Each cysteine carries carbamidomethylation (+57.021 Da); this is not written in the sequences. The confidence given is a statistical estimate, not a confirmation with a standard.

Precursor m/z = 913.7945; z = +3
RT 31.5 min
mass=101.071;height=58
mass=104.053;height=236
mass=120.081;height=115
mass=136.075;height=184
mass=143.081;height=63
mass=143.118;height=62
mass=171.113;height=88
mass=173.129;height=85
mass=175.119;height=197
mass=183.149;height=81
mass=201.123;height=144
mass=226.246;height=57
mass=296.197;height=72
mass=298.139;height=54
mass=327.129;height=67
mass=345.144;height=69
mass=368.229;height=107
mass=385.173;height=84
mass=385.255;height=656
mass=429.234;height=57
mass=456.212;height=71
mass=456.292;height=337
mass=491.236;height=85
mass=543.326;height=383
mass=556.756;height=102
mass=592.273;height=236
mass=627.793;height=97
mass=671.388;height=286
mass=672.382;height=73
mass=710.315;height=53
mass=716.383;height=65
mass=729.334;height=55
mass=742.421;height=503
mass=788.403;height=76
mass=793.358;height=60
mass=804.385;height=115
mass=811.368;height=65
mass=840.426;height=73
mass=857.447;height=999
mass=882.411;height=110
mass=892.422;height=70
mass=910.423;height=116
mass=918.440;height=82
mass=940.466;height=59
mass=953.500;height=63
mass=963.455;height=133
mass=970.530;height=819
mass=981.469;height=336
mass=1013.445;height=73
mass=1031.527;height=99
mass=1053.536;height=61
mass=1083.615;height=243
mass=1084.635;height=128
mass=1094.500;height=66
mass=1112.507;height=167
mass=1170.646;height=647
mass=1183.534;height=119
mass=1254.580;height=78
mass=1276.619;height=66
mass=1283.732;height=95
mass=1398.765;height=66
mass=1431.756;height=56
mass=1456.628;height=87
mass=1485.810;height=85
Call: VAGTW[Dioxidation]YSLAMAASDISLLDAQSAPLR
Confidence: good, 85%
Elemental formula: C120H191N31O40S | Calculated mass: 2738.3585 Da | Precursor mass error: +1.1 ppm | Explained intensity: 76% | Bonds covered: 19 of 25 | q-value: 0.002 | Protein: Beta-lactoglobulin (LGB, P02754) | Organism: Bos taurus | Neutral mass: 2738.362 Da | Order taken from the database: V1-A2, G3-Y6, S7-L8, P24-L25
Peak identities:
mass=101.071;height=58 Q immonium
mass=104.053;height=236 M immonium
mass=120.081;height=115 ?
mass=136.075;height=184 Y immonium
mass=143.081;height=63 internal AA
mass=143.118;height=62 a2
mass=171.113;height=88 b2
mass=173.129;height=85 internal SL-CO
mass=175.119;height=197 y1
mass=183.149;height=81 ?
mass=201.123;height=144 internal SL
mass=226.246;height=57 ?
mass=296.197;height=72 ?
mass=298.139;height=54 ?
mass=327.129;height=67 ?
mass=345.144;height=69 ?
mass=368.229;height=107 y3-NH3
mass=385.173;height=84 ?
mass=385.255;height=656 y3
mass=429.234;height=57 internal DISL
mass=456.212;height=71 ?
mass=456.292;height=337 y4
mass=491.236;height=85 ?
mass=543.326;height=383 y5
mass=556.756;height=102 ?
mass=592.273;height=236 ?
mass=627.793;height=97 ?
mass=671.388;height=286 y6
mass=672.382;height=73 ?
mass=710.315;height=53 b6
mass=716.383;height=65 ?
mass=729.334;height=55 ?
mass=742.421;height=503 y7
mass=788.403;height=76 ?
mass=793.358;height=60 ?
mass=804.385;height=115 ?
mass=811.368;height=65 ?
mass=840.426;height=73 y8-NH3
mass=857.447;height=999 y8
mass=882.411;height=110 ?
mass=892.422;height=70 b8-H2O
mass=910.423;height=116 b8
mass=918.440;height=82 ?
mass=940.466;height=59 ?
mass=953.500;height=63 y9-NH3
mass=963.455;height=133 b9-H2O
mass=970.530;height=819 y9
mass=981.469;height=336 b9
mass=1013.445;height=73 ?
mass=1031.527;height=99 ?
mass=1053.536;height=61 ?
mass=1083.615;height=243 y10
mass=1084.635;height=128 ?
mass=1094.500;height=66 b10-H2O
mass=1112.507;height=167 b10
mass=1170.646;height=647 y11
mass=1183.534;height=119 b11
mass=1254.580;height=78 b12
mass=1276.619;height=66 y24-NH3 2+
mass=1283.732;height=95 y12
mass=1398.765;height=66 y13
mass=1431.756;height=56 ?
mass=1456.628;height=87 b14
mass=1485.810;height=85 ?

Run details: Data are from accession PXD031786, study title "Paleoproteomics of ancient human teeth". The sample was obtained from Homo sapiens. Proteins briefly migrated on SDS-PAGE, excised as a single band, cysteines alkylated, trypsin digested; label-free shotgun LC-MS/MS on an Orbitrap Exploris 480. The sample: material: ancient tooth. Digest: trypsin. Note that the instrument was Orbitrap Exploris 480.